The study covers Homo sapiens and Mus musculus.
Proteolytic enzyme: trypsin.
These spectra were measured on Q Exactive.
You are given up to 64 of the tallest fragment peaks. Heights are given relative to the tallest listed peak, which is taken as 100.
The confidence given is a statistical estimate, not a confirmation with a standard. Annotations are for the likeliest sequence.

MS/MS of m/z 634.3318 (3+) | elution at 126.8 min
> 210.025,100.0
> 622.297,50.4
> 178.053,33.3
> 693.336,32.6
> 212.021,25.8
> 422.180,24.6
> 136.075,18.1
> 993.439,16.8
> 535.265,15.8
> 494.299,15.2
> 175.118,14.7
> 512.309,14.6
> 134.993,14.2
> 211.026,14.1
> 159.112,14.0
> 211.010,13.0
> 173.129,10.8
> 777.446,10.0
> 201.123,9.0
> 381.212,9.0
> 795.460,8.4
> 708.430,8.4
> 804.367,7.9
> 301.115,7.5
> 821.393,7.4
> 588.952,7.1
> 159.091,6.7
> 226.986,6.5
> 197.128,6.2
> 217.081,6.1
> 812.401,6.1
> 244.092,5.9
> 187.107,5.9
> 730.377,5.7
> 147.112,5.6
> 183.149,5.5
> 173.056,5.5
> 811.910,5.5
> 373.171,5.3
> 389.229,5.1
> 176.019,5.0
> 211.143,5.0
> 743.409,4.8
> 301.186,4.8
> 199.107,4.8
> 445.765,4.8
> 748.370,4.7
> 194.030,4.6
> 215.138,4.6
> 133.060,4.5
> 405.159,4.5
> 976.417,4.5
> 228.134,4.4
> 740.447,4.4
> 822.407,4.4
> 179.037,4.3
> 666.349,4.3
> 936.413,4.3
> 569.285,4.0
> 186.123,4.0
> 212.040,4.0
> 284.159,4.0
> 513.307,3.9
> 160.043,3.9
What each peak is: y1 (175.118), y3 (422.180), y4 (535.265), y5 (622.297), y6 (693.336), y7 (821.393), y8 (936.413), y9 (993.439), b2 (199.107), b5 (512.309), b7 (708.430), b8 (795.460), y3-NH3 (405.159), y7-NH3 (804.367), y9-NH3 (976.417), b4-H2O (381.212), b5-H2O (494.299), b8-H2O (777.446), internal PVS (284.159), internal GDQ (301.115), internal SLGD (373.171)
Plausible peptides:
* TPLSLPVSLGDQASISC(cam)R (prob. 99%)
Modified residues: carbamidomethylation on C17 | Theoretical neutral mass: 1899.9724 Da | Precursor error: +0.6 ppm | Bond coverage: 12 of 17 | Observed mass: 1899.974 Da | Order taken from the database: T1-P2, L3-L5, P6-V7, S16-C17